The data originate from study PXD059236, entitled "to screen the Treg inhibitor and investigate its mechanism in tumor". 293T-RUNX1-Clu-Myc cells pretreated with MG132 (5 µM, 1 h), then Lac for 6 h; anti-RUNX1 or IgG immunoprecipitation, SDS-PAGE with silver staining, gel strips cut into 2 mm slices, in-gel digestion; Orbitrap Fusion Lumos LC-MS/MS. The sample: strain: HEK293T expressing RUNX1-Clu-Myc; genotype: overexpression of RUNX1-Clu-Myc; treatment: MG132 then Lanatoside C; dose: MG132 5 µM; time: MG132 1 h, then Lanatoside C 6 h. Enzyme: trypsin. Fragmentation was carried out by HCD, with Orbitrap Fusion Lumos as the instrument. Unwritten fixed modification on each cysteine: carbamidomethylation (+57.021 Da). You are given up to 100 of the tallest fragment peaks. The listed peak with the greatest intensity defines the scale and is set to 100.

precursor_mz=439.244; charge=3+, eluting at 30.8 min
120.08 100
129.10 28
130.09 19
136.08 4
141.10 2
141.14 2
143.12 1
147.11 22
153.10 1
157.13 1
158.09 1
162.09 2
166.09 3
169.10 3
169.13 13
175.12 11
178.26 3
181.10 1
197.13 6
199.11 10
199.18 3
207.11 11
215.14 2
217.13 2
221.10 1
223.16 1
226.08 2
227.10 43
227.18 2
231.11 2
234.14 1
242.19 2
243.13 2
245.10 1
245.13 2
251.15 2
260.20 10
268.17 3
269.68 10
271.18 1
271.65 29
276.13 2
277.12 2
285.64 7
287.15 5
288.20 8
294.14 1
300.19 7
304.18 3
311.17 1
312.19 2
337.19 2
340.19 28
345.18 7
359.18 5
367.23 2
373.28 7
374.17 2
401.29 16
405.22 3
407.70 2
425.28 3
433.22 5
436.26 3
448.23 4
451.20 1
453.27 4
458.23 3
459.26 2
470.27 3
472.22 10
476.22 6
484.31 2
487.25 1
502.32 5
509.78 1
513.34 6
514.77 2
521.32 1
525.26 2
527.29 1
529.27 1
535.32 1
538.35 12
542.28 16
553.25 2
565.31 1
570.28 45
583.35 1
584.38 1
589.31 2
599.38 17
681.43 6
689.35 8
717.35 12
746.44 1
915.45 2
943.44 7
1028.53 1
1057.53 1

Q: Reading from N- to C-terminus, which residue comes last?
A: K (lysine).

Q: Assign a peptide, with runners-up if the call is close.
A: FREHFPEILK
Probability: 99%

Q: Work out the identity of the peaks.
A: y_1 +K (147.11); y_2 +L (260.20); y_3 +I (373.28); y_4 +E (502.32); y_5 +P (599.38); y_5^2 (300.19); y_6 +F (746.44); b_2 +FR (304.18); b_3 +E (433.22); b_4 +H (570.28); b_4^2 (285.64); b_5 +F (717.35); b_5^2 (359.18); b_6^2 +P (407.70); b_7 +E (943.44); b_7^2 (472.22); y_1-H2O (129.10); y_1-NH3 (130.09); y_2-H2O (242.19); y_4-H2O (484.31); b_2-NH3 (287.15); b_4-NH3 (553.25); a_3 (405.22); a_4 (542.28); a_5 (689.35); a_7 (915.45); PE-CO internal (199.11); IL-CO internal (199.18); EI-CO internal (215.14); FP-CO internal (217.13); PE internal (227.10); IL internal (227.18); EI internal (243.13); FP internal (245.13); PEI internal (340.19); FPE internal (374.17); PEIL internal (453.27); FPEI internal (487.25); imm. F (120.08)

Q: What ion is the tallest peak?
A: m/z 120.08 corresponds to imm. F, i.e. the immonium ion of phenylalanine.

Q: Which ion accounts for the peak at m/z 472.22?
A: The signal at m/z 472.22 corresponds to b_7^2, namely the first 7 residues (FREHFPE), charge 2+.